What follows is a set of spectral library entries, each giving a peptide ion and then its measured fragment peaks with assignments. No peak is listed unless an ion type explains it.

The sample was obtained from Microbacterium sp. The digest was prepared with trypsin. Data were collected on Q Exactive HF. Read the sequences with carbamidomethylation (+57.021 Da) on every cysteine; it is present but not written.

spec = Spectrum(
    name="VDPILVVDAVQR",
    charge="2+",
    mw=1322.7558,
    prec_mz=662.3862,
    peak_list=[(101.071,11,"Imm-Q"),(112.087,11,"Imm-R-NH3"),(175.119,100,"y1+"),(215.102,10,"b2+"),(286.149,32,"y2-NH3+"),(312.156,34,"b3+"),(324.228,49,"internal PIL"),(326.169,18,"internal DPI"),(423.296,12,"internal PILV"),(473.283,18,"y4+"),(538.328,11,"b5+"),(588.307,18,"y5+"),(687.379,49,"y6+"),(786.445,49,"y7+"),(899.532,68,"y8+")]
)
Conf.: very strong